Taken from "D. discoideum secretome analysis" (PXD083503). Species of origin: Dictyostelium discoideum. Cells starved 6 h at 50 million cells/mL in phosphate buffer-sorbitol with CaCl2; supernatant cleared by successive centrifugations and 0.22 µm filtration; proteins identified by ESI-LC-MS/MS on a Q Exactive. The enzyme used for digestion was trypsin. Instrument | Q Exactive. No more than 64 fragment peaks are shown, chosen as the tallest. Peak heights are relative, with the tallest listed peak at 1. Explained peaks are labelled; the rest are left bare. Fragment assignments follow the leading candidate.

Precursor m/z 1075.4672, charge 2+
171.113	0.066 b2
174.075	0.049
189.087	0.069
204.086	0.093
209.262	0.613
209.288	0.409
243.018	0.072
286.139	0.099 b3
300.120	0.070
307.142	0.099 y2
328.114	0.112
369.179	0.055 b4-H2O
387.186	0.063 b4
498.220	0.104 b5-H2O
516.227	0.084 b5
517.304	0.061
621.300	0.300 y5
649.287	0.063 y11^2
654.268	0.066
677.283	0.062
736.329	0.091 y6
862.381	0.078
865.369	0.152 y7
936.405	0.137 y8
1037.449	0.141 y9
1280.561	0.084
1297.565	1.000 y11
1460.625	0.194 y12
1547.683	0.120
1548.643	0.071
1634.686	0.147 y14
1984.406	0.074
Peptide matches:
- GIDTESSYPYTAEDGKEC[Carbamidomethyl]K (0.99)
Theoretical neutral mass: 2148.9157 Da
Precursor error: +1.9 ppm
Intensity explained: 57%
Protein: Cysteine proteinase 4 (cprD, P54639)
Taxon: Dictyostelium discoideum
Precursor neutral mass: 2148.920 Da